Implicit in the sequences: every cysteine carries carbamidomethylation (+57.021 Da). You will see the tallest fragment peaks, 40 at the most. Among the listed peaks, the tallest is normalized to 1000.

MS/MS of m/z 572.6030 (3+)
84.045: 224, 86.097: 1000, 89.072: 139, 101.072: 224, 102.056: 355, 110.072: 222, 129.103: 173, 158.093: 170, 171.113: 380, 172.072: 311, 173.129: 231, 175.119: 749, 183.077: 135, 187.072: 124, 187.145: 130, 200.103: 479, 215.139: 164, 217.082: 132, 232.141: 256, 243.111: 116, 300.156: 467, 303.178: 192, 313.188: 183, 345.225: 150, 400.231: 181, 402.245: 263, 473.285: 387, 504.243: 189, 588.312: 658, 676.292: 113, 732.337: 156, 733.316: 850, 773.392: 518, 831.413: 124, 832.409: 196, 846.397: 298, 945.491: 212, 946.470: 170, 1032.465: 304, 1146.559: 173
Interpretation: GNAEQVGASEGQDAVQR (near certain, 99%)
Formula: C67H110N24O29
Calculated mass: 1714.7871 Da
Precursor error: +0.1 ppm
Share of listed intensity explained: 36%
Bond coverage: 8 of 16
Protein match: Rv2525c-like glycoside hydrolase-like domain-containing protein (SRIMR7_18870, A0ABY3Z380)
Organism: Streptomyces rimosus
Stretches of unproven order: G1-N2, E4-E10, G11-Q12
Ion assignments:
y_1	175.119
y_2	303.178
y_3	402.245
y_4	473.285
y_5	588.312
y_7	773.392
b_2	172.072
b_3	243.111
y_1-NH3	158.093
Imm-E-H2O	84.045
Imm-Q	101.072
Imm-E	102.056

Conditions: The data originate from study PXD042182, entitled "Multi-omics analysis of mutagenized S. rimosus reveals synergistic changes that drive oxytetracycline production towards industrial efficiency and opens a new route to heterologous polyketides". Sample species: Streptomyces rimosus subsp. rimosus. Conditions of this sample: material: cells. Digestion: trypsin. Source instrument: Q Exactive HF. Charge deconvolution was applied to those fragments whose charge was readable.